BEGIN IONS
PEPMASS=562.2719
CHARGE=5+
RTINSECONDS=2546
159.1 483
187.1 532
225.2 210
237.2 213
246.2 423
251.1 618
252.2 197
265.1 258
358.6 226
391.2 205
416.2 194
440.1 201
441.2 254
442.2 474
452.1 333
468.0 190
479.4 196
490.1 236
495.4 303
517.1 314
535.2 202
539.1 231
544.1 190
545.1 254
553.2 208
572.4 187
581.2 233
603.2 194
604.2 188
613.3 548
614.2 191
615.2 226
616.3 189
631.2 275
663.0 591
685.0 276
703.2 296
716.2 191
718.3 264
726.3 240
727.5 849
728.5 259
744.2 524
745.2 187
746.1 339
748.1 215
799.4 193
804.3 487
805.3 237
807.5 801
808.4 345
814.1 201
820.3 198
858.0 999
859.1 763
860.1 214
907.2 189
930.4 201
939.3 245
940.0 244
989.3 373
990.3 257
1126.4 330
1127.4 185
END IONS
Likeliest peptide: ADYESHNLYTC(cam)EVVHK(cam)TSSSPVVK [0.40]; alternatively ADYESHNLYTC(cam)EVVH(cam)KTSSSPVVK [0.40]; alternatively ADYESHNLYTC(cam)E(cam)VVHKTSSSPVVK [0.10]
Observed mass: 2806.323 Da
Fragment matches (best match): a2 at 159.1, b2 at 187.1, y2 at 246.2, y5++ at 265.1, y4 at 442.2, y9++ at 495.4, y15+++ at 572.4, y11++ at 613.3, y12++ at 663.0, y7 or b6 at 703.2, y13++ at 727.5, y19+++ at 748.1, y8 at 804.3, y8 13C at 805.3, y14++ at 807.5, y21+++ at 820.3, y15++ at 858.0, b8 at 930.4, y16++ at 939.3, y9 at 989.3, y9 13C at 990.3, y10 at 1126.4, y10 13C at 1127.4

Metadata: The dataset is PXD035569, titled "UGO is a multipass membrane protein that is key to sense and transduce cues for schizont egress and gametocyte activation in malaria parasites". The sample comes from Plasmodium berghei ANKA. The study examines how the guanylyl cyclase GCα is regulated in Plasmodium berghei, identifying membrane cofactors UGO and SLF needed for schizont egress and gametocyte stimulation. Co-immunoprecipitations from purified gametocytes were analysed by mass spectrometry to find GCα interaction partners. Co-immunoprecipitation from purified gametocytes, on-bead trypsin digestion; nanoLC (Easy nLC1200) ESI-MS/MS on Orbitrap Fusion Lumos, data-dependent acquisition, MS1 at 120000 resolution, 3 s cycle. Experimental condition: strain: ANKA; material: purified gametocytes; extract: co-immunoprecipitation, on-bead trypsin digest. Enzymatic digestion was performed using trypsin. Acquired on Orbitrap Fusion Lumos. Fragment tolerance: 0.5 m/z.